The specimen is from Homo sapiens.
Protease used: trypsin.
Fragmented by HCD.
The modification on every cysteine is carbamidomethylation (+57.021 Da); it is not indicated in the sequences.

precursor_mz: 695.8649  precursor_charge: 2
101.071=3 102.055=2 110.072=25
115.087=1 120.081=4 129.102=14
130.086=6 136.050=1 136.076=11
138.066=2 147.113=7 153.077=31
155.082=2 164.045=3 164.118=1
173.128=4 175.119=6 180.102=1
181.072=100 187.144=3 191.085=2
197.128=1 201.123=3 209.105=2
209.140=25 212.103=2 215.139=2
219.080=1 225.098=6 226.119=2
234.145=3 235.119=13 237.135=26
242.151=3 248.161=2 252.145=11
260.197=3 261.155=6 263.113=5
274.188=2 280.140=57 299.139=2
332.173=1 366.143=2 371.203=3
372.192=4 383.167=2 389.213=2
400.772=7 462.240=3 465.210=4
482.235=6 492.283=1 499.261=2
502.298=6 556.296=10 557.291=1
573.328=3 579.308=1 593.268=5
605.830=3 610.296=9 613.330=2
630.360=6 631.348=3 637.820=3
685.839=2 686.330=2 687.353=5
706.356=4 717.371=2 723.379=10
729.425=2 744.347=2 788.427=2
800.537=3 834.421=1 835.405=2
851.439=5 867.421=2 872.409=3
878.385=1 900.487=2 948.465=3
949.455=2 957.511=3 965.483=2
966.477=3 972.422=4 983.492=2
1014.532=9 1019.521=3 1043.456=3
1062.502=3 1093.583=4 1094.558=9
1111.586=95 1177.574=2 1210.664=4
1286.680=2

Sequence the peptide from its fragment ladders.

The precursor, m/z 695.8649 with charge state 2+, has neutral mass 1389.715 Da.

y series, read from the C-terminus, starting from water plus a proton (19.018):
y1 147.113: +128.095 = K
y2 261.155: +114.042 = N
y3 389.213: +128.058 = Q
y4 502.298: +113.085 = L/I
y5 630.360: +128.062 = Q
y6 729.425: +99.065 = V
y8 900.487: +171.062 = a gap that may be G + N (this step gives no order)
y9 957.511: +57.024 = G
y10 1014.532: +57.021 = G
y11 1111.586: +97.054 = P
y12 1210.664: +99.078 = V
Final y -> MH+: 180.06 = H with the terminal +43.01

Beginning at a proton (1.007), read the b ions from the N-terminus:
b1 181.072: +180.065 = H with the terminal +43.01
b2 280.140: +99.068 = V

That gives (carb)-HVPGG<171.062>VQLQNK; these steps do not settle the rest. Read L as L or I.

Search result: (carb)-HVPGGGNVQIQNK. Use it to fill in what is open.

GN weighs 171.064, for the gap of 171.062.
Calculated mass 1389.711 Da; observed 1389.715 Da.

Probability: 0.99
What each peak is:
- immonium Q, 101.071
- immonium H, 110.072
- y1-H2O, 129.102
- y1-NH3, 130.086
- y1, 147.113
- a1, 153.077
- int(PG), 155.082
- b1, 181.072
- int(VP), 197.128
- int(PGG), 212.103
- int(QI), 242.151
- a2, 252.145
- y2, 261.155
- b2, 280.140
- y3-H2O, 371.203
- y3-NH3, 372.192
- int(PGGGN), 383.167
- y3, 389.213
- int(PGGGNV), 482.235
- y10-NH3 2+, 499.261
- y4, 502.298
- y11 2+, 556.296
- y12 2+, 605.830
- y5-NH3, 613.330
- y5, 630.360
- prec-NH3 2+, 687.353
- y6, 729.425
- b8-NH3, 744.347
- b9-NH3, 872.409
- y8, 900.487
- y9, 957.511
- y10, 1014.532
- y11-NH3, 1094.558
- y11, 1111.586
- y12, 1210.664